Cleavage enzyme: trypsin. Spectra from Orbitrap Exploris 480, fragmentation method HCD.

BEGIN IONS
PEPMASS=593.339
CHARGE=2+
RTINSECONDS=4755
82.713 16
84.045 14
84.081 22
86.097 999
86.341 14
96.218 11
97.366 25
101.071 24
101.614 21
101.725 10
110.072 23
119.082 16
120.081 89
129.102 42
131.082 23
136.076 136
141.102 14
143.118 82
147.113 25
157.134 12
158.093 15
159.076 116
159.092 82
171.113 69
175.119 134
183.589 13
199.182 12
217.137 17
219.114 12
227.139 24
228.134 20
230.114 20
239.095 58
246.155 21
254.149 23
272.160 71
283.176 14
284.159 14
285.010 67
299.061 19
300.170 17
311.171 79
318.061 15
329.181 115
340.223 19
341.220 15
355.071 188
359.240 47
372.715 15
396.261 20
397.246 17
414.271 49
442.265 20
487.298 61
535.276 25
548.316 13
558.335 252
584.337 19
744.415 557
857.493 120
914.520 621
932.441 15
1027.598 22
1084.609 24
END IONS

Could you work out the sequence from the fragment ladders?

The precursor's neutral mass is 1184.663 Da, given m/z 593.339 and charge 2+.

y series from the C-terminal end, starting value H2O + H+ (19.018):
y1 175.119: +156.101 = R
y2 246.155: +71.036 = A
y3 359.240: +113.085 = L/I
y4 487.298: +128.058 = Q
y5 558.335: +71.037 = A
y6 744.415: +186.080 = W
y7 857.493: +113.078 = L/I
y8 914.520: +57.027 = G
y9 1027.598: +113.078 = L/I
From the end of the y ladder to the whole peptide (MH+): 158.07 = a gap that fits A + S, or G + T (order open)

We read the b series from the N-terminus, starting from a proton (1.007):
b2 159.076: +158.069 = a gap that fits A + S, or G + T (order open)
b3 272.160: +113.084 = L/I
b4 329.181: +57.021 = G
b5 442.265: +113.084 = L/I

These steps get as far as (158.069 Da)LGLWAQLAR, leaving the gaps open. Read L as L or I.

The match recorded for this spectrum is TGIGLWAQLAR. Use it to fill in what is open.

TG weighs 158.069, for the gap of 158.069.
The peptide's calculated mass is 1184.667 Da.

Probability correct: 99%
What each peak is:
y1: 175.119
y2: 246.155
y3: 359.240
y4: 487.298
y5: 558.335
y6: 744.415
y6(2+): 372.715
y7: 857.493
y8: 914.520
y9: 1027.598
b2: 159.076
b3: 272.160
b4: 329.181
b5: 442.265
y1-17: 158.093
b3-18: 254.149
b4-18: 311.171
a2: 131.082
a5: 414.271
p-18(2+): 584.337
internal GI-28: 143.118
internal GI: 171.113
internal GIG: 228.134
internal LW: 300.170
internal GIGL: 341.220
immonium Q-17: 84.045
immonium L/I: 86.097
immonium Q: 101.071
immonium W: 159.092